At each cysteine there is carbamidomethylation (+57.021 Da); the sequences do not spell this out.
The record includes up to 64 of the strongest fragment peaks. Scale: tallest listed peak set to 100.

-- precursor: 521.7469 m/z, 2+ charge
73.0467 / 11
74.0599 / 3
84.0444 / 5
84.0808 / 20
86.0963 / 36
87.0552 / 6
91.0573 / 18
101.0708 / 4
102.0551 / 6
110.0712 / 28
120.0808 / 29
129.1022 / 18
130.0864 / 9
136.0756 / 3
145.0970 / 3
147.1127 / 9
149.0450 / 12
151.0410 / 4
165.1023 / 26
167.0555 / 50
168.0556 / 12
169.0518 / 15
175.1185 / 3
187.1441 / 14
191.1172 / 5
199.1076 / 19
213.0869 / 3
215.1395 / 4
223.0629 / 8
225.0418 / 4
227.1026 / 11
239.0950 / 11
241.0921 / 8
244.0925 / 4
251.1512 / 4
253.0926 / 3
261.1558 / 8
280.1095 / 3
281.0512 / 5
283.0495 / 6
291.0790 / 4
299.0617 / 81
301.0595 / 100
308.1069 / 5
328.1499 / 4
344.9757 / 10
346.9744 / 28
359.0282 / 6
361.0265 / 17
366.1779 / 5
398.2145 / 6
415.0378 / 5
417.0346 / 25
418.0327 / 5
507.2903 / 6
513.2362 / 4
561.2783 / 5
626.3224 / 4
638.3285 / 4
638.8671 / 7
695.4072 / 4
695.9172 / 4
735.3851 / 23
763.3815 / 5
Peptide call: FCPMGFGVK (75%); none of these (25%)
Fragment annotation:
147.11	y1
507.29	y5
638.33	y6
735.39	y7
308.11	b2
129.10	y1-H2O
130.09	y1-NH3
280.11	a2
513.24	prec-NH3^2
84.08	immonium K-NH3
120.08	immonium F

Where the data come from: Sample: Homo sapiens. Human aortic valve leaflets from heart transplant donors (controls) and from patients with calcific aortic valve disease, the latter split into noncalcified and calcified regions, were profiled by extracellular matrix proteomics to study hyalectan remodelling. This dataset holds the guanidine hydrochloride (core matrisome) extracts. The digest was prepared with trypsin. Fragmentation by HCD; spectra measured on Q Exactive HF.